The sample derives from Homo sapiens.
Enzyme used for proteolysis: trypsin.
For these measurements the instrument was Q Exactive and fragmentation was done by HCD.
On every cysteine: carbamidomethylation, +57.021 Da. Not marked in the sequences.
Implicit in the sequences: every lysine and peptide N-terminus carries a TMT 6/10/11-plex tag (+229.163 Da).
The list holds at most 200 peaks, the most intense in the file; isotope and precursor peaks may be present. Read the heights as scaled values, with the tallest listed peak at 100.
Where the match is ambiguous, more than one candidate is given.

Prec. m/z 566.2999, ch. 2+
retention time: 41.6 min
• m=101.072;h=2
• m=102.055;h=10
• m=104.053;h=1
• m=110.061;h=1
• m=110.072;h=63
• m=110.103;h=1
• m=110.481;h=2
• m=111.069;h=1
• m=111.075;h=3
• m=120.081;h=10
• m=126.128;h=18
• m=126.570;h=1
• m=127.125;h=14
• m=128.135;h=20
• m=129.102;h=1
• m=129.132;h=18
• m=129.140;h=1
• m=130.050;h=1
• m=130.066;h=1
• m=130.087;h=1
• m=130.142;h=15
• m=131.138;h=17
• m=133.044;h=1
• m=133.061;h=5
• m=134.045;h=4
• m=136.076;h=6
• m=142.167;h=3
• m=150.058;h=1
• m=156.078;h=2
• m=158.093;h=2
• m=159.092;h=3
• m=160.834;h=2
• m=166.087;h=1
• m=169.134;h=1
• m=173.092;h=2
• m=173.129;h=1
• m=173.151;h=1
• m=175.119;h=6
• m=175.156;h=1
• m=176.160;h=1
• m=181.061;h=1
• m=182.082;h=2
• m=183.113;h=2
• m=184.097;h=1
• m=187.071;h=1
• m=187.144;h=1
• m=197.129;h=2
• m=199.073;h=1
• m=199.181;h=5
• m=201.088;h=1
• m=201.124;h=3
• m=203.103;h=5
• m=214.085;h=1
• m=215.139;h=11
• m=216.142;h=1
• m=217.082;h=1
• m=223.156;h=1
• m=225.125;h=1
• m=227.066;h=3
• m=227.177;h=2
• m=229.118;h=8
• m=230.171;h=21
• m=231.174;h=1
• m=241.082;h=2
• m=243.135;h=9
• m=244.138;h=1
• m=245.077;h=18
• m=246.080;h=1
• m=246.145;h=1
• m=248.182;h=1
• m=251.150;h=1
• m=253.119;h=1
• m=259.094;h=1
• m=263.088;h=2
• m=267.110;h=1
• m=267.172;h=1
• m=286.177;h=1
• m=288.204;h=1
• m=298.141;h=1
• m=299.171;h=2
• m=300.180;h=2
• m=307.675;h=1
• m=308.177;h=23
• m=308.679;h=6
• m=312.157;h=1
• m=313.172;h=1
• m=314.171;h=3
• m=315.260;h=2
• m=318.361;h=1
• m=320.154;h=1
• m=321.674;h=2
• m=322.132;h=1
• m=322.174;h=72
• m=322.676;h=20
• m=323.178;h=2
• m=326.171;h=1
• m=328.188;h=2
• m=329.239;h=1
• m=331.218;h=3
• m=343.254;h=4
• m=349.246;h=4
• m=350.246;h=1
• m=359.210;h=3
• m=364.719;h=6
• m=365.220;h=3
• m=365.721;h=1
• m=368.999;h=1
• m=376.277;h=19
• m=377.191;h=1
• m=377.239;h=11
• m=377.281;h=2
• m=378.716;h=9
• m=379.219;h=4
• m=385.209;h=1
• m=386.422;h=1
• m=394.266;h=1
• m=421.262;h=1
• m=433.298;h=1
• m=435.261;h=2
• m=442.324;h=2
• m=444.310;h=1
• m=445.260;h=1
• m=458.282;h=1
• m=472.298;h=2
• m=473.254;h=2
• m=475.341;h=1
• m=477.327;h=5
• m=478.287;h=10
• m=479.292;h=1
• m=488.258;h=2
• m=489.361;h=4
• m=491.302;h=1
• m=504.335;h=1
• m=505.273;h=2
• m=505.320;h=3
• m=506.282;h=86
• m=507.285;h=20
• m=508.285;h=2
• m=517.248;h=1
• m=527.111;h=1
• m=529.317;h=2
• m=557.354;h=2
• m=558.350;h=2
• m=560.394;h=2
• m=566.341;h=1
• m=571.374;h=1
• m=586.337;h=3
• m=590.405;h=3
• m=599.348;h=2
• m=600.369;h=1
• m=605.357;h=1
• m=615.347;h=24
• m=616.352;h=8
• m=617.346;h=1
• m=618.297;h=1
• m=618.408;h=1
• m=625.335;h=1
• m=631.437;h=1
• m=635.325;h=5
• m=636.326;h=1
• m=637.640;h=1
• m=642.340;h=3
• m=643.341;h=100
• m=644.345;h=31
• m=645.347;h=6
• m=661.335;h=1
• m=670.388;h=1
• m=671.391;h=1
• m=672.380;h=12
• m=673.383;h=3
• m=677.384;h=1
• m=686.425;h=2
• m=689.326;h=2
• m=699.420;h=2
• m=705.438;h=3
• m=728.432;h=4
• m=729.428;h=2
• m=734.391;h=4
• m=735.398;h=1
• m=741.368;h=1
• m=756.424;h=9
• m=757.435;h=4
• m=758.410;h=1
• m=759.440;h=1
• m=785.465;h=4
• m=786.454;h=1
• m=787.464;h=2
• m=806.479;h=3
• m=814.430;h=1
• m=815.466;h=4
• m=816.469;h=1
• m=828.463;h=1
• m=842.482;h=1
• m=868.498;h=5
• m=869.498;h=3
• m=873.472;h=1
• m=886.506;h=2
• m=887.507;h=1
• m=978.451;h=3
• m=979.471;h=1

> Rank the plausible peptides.
FEHLLED (90%)

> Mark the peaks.
b3 (643.341) | b2 (506.282) | immonium H (110.072) | b3 iso1 (644.345) | a3 (615.347) | tag ion (230.171) | tag reporter (128.135) | b2 iso1 (507.285) | tag reporter (129.132) | y2-H2O (245.077) | tag reporter (126.128) | tag reporter (131.138) | tag reporter (130.142) | tag reporter (127.125) | b1 (377.239) | internal LE-CO (215.139) | a2 (478.287) | immonium E (102.055) | immonium F (120.081) | b4 (756.424) | internal LE (243.135) | b4++ (378.716) | a3 iso1 (616.352) | b3 iso2 (645.347) | internal LL-CO (199.181) | y1 (134.045) | a1 (349.246) | a4 (728.432) | b4++ iso1 (379.219) | internal LL (227.177) | y2 (263.088) | b2 iso2 (508.285) | b5++ (435.261) | a2 iso1 (479.292) | tag ion iso1 (231.174) | internal EH (267.110) | internal HL-CO (223.156) | tag reporter (129.140) | internal LE-CO iso1 (216.142) | a1 iso1 (350.246) | internal LE iso1 (244.138) | internal LE-H2O (225.125) | b3-H2O (625.335) | internal HL (251.150) | y2-H2O iso1 (246.080)

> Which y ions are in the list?
y1 and y2.

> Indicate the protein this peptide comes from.
Protein kinase C delta type (PRKCD, Q05655), residues 670 to 676.

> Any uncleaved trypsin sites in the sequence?
None.